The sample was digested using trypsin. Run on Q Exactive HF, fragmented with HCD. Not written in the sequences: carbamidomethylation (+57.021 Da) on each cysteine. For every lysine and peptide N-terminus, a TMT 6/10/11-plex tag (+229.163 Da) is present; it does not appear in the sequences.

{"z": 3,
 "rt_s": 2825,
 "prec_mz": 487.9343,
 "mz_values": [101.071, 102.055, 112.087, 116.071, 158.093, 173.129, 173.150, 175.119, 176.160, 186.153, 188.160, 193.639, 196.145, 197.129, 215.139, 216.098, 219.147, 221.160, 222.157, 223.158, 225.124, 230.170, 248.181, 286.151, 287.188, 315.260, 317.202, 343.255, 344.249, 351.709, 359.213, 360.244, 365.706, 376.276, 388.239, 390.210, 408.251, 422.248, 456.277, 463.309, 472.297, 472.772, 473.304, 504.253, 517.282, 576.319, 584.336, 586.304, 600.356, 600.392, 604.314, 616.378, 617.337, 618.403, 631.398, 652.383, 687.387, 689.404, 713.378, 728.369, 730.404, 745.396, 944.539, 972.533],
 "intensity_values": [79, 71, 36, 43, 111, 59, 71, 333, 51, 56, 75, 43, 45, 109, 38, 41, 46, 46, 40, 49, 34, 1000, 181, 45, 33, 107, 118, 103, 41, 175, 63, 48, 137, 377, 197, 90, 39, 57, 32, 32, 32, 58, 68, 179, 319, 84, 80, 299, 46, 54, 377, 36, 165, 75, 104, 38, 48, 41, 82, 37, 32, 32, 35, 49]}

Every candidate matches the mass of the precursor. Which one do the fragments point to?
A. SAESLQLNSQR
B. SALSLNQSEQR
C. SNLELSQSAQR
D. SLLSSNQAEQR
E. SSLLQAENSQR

Option A. Counting the matched b and y ions gives 9 for A, 3 for B, 2 for C, 2 for D and 4 for E.

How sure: 0.99
Peaks accounted for: 101.071 = Imm-Q, 102.055 = Imm-E, 112.087 = Imm-R-NH3, 158.093 = y1-NH3, 175.119 = y1, 230.170 = cleaved tag, 286.151 = y2-NH3, 317.202 = b1, 360.244 = a2, 388.239 = b2, 390.210 = y3, 504.253 = y4, 517.282 = b3, 576.319 = a4, 586.304 = b4-H2O, 604.314 = b4, 617.337 = y5, 728.369 = y6-NH3, 745.396 = y6